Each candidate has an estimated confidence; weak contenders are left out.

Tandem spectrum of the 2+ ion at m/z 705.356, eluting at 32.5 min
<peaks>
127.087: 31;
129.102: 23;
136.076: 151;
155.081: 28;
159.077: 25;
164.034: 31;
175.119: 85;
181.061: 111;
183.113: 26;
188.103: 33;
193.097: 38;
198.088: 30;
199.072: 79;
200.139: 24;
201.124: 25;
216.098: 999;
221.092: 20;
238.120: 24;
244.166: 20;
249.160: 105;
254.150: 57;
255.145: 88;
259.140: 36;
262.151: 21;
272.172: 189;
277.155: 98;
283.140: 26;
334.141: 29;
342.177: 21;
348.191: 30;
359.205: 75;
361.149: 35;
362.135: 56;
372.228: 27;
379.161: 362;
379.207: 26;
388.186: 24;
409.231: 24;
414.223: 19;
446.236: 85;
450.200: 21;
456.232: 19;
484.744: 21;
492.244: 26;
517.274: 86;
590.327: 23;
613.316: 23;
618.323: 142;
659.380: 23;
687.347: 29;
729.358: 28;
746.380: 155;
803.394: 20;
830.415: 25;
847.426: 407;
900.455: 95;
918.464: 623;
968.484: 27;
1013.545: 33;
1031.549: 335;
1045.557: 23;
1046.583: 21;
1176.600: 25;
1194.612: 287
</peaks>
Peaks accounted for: 175.12 is y(1) | 272.17 is y(2) | 359.21 is y(3) | 446.24 is y(4) | 517.27 is y(5) | 618.32 is y(6) | 746.38 is y(7) | 847.43 is y(8) | 918.46 is y(9) | 1031.55 is y(10) | 1194.61 is y(11) | 216.10 is b(2) | 379.16 is b(3) | 492.24 is b(4) | 255.15 is y(2)-NH3 | 342.18 is y(3)-NH3 | 729.36 is y(7)-NH3 | 900.46 is y(9)-H2O | 1013.55 is y(10)-H2O | 1176.60 is y(11)-H2O | 198.09 is b(2)-H2O | 199.07 is b(2)-NH3 | 361.15 is b(3)-H2O | 362.14 is b(3)-NH3 | 188.10 is a(2) | 159.08 is int(AS) | 249.16 is int(YL-CO) | 277.16 is int(YL) | 348.19 is int(YLA) | 388.19 is int(QTAS) | 136.08 is immonium Y
Best hit: SQYLATQTASSPR (confidence 99%)
Mods: none; Elemental formula: C59H96N18O22; Matched intensity: 84%; Bond coverage: 11 of 12; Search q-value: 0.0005; Protein's organism: Echinicola pacifica; Observed mass: 1408.697 Da

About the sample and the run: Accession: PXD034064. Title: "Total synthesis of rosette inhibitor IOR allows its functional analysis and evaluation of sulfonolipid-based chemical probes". Cleaved with trypsin.